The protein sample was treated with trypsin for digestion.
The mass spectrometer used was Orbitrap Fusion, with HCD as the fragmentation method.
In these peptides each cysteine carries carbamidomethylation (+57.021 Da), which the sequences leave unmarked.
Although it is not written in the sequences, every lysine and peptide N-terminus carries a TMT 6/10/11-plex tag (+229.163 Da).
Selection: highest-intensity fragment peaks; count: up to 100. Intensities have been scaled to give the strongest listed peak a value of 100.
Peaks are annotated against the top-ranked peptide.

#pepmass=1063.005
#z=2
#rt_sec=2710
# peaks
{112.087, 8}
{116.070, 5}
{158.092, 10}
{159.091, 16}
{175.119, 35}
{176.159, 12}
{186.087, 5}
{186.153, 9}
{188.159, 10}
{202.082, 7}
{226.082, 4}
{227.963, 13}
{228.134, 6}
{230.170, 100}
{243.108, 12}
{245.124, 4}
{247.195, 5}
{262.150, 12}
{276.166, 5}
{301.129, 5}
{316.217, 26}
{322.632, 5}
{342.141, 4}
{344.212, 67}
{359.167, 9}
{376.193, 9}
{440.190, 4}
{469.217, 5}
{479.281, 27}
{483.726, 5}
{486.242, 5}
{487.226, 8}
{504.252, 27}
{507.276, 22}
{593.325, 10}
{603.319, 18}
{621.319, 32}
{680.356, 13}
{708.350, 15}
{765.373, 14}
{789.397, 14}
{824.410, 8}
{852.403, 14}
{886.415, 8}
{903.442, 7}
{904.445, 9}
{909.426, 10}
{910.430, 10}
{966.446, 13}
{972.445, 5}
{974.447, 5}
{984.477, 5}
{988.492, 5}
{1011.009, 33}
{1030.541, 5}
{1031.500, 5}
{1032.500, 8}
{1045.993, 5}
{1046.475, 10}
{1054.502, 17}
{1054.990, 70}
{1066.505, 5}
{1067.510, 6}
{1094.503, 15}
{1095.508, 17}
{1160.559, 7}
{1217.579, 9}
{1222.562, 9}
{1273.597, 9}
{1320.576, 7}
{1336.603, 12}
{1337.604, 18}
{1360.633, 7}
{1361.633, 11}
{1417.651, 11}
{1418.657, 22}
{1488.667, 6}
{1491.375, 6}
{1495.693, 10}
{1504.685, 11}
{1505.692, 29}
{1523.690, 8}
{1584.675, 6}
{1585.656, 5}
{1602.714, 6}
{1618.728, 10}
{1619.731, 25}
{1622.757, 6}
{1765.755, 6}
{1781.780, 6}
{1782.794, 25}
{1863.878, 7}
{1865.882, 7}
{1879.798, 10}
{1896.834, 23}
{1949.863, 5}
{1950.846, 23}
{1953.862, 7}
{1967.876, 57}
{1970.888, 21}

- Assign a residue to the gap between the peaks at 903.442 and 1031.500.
  The interval measures 128.058 and matches glutamine (Q), residue mass 128.059.

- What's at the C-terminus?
  R, arginine.

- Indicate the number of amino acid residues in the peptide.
  17 residues long.

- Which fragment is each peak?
  175.119	y1+
262.150	y2+
376.193	y3+
504.252	y4+
603.319	y5+
789.397	y6+
903.442	y7+
1031.500	y8+
1273.597	y11+
1360.633	y12+
1417.651	y13+
1504.685	y14+
1618.728	y15+
1781.780	y16+
344.212	b1+
507.276	b2+
621.319	b3+
708.350	b4+
765.373	b5+
852.403	b6+
909.426	b7+
966.446	b8+
1094.503	b9+
1222.562	b10+
1336.603	b11+
158.092	y1-NH3+
245.124	y2-NH3+
359.167	y3-NH3+
486.242	y4-H2O+
487.226	y4-NH3+
886.415	y7-NH3+
316.217	a1+
479.281	a2+
593.325	a3+
680.356	a4+
824.410	a6+
1066.505	a9+
186.087	int(GQ)
202.082	int(NS)
228.134	int(VQ)
243.108	int(QN)
301.129	int(NW)
112.087	immonium R-NH3
159.091	immonium W
230.170	intact tag
910.430	b7+ iso1
1067.510	a9+ iso1
1095.508	b9+ iso1
1337.604	b11+ iso1
1361.633	y12+ iso1

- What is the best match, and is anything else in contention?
  NYNSGSGGQQNWVQNSR
Certainty: high

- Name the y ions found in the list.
  y1, y2, y3, y4, y5, y6, y7, y8, y11, y12, y13, y14, y15 and y16.